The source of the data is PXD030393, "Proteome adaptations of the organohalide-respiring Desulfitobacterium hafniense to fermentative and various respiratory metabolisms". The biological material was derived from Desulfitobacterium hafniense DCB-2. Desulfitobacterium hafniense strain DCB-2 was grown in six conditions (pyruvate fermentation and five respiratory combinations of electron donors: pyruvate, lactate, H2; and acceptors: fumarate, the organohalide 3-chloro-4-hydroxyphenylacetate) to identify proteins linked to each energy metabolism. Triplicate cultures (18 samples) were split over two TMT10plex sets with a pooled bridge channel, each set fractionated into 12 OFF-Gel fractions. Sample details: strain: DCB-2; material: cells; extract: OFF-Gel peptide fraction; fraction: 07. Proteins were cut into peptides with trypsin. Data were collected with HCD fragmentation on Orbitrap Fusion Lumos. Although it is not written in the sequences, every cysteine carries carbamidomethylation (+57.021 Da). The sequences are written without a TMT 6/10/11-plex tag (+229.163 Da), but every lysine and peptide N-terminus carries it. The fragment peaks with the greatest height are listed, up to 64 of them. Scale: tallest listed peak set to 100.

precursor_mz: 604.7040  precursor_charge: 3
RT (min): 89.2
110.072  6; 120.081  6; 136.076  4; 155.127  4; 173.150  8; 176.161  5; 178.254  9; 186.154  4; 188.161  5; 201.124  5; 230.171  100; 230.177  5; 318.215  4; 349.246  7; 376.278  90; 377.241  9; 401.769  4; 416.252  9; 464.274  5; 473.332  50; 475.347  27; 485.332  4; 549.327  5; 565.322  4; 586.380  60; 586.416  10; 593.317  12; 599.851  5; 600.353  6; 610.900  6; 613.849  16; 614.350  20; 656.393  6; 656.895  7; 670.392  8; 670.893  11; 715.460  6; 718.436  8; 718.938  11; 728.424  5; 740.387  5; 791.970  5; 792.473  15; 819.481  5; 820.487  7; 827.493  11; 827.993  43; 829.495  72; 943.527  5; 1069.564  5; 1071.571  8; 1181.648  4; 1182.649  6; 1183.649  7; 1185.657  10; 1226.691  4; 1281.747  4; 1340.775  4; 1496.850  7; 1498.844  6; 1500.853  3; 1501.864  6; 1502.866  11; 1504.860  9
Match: FSEFKELPK
Chance of being right: 0.99
PTMs: only the fixed ones; Theoretical neutral mass: 1811.0802 Da; Precursor error: +5.5 ppm; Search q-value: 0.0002; From protein: DegV family protein (Dhaf_2746, B8FWG0); Species: Desulfitobacterium hafniense; Order taken from the database: none
Fragment matches: 230.17 (intact tag); 376.28 (y1+); 473.33 (y2+); 614.35 (b6++ 13C); 613.85 (b6++); 593.32 (b3+); 670.89 (b7++ 13C); 718.94 (y8++ 13C); 586.42 (y3+); 377.24 (b1+); 718.44 (y8++); 670.39 (b7++); 349.25 (a1+); 715.46 (y4+); 120.08 (imm F); 464.27 (b2+); 740.39 (b4+); 549.33 (b5++); 565.32 (a3+); 1226.69 (b6+)